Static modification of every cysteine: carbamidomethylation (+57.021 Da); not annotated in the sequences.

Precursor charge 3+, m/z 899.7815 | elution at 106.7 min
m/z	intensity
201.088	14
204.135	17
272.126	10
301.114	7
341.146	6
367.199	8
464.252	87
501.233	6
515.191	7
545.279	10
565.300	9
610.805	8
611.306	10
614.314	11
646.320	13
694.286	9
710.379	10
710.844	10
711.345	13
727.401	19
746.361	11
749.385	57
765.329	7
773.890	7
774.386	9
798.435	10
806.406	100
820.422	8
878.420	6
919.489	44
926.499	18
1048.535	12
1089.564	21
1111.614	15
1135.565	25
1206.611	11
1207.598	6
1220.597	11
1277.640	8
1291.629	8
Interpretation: VTNGELLAQYMAEAASELGPSTPYGK [99%]
Mass error: +8.3 ppm; Share of listed intensity explained: 77%; Bonds covered: 19 of 25; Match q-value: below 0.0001; Protein: Endophilin-B2 (Sh3glb2, Q8R3V5)
Peak assignments: 201.088 int. AE | 204.135 y2 | 272.126 int. AEA | 301.114 int. NGE | 367.199 y3 | 464.252 y4 | 501.233 b5 | 565.300 y5 | 614.314 b6 | 710.379 b7-17 | 727.401 b7 | 749.385 y7 | 798.435 b8 | 806.406 y8 | 919.489 y9 | 926.499 b9 | 1048.535 y10 | 1089.564 b10 | 1135.565 y11 | 1206.611 y12 | 1220.597 b11 | 1277.640 y13 | 1291.629 b12

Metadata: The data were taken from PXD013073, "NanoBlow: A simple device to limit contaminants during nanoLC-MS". Sampled organism(s): Mus musculus. The study tests a simple gas-curtain device (NanoBlow) that keeps contaminant ions out of the mass spectrometer inlet during nanoLC-MS. A mouse brain tryptic digest was injected repeatedly at two peptide loads to follow contaminant build-up and peptide identifications over many injections. Experimental condition: material: brain tryptic digest; dose: 100 ng peptide injected. Digestion enzyme: trypsin. Fragmentation by HCD; spectra measured on Q Exactive.